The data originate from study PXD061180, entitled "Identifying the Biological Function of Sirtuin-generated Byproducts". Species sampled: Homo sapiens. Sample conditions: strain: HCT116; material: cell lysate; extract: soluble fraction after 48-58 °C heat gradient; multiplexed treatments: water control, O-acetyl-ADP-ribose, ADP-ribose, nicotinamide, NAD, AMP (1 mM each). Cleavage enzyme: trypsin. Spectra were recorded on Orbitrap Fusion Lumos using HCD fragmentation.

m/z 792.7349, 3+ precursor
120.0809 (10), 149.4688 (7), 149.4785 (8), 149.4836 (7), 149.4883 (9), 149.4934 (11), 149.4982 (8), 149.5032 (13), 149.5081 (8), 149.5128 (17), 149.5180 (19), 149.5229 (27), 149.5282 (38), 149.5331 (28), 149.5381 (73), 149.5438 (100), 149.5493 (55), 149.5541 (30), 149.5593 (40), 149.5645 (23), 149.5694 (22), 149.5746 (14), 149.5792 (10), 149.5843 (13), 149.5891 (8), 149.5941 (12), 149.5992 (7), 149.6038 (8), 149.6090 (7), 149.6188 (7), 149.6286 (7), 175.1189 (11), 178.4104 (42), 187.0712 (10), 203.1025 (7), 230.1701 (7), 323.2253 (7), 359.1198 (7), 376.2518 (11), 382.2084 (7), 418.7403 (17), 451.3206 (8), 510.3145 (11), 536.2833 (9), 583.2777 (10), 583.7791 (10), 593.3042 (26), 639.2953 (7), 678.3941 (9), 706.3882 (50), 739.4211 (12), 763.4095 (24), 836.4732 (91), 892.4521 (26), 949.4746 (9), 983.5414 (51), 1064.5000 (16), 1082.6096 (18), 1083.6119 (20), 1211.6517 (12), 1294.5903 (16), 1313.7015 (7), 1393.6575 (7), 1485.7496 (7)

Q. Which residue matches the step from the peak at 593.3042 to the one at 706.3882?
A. The step is 113.0840; leucine or isoleucine (L/I) has residue mass 113.0841 and matches it.

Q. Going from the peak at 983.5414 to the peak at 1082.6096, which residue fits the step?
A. A gap of 99.0682 fits valine (V), residue mass 99.0684.

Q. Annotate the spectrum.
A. 175.1189: y1 +R | 510.3145: y4 +HVV | 739.4211: y6 +TQ | 836.4732: y7 +P | 418.7403: y7(2+) | 983.5414: y8 +F | 1082.6096: y9 +V | 1211.6517: y10 +E | 376.2518: b1 +(tmtpro)-A | 536.2833: b2 +C(cam) | 593.3042: b3 +G | 706.3882: b4 +L | 763.4095: b5 +G | 892.4521: b6 +E | 949.4746: b7 +G | 1064.5000: b8 +D | 1294.5903: b10 +TE | 1393.6575: b11 +V | 678.3941: a4 | 359.1198: int. GEGD | 120.0809: imm. F | 1083.6119: y9 iso1

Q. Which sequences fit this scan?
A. (tmtpro)-AC(cam)GLGEGDTEVFPTQHVVR
Probability correct: 99%